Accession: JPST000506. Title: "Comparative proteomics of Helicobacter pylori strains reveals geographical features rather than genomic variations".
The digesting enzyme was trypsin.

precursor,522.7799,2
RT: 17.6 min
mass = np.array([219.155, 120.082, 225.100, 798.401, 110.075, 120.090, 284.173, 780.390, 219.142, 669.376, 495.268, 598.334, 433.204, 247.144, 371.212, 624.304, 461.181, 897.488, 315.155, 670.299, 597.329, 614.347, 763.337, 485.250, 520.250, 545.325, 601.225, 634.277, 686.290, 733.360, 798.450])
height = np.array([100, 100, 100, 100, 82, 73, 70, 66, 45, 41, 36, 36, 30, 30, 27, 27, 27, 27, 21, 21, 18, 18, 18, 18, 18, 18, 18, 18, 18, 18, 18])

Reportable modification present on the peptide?
The answer is no.

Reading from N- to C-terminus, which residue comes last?
Residue: lysine (K).

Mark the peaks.
284.173: y2
371.212: y3
485.250: y4
598.334: y5
669.376: y6
798.401: y7
897.488: y8
247.144: b2
780.390: y7-18
219.155: a2
110.075: imm H
120.082: imm F

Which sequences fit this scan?
FVEALNSHK
Match probability: 99%
Could also be: -

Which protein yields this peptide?
Probable nicotinate-nucleotide pyrophosphorylase [carboxylating] (nadC, O25909, Helicobacter pylori), residues 110 to 118.

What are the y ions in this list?
y2, y3, y4, y5, y6, y7 and y8.

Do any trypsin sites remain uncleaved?
Zero missed sites.

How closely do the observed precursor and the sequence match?
The expected m/z is 522.7773, making the error +5.0 ppm.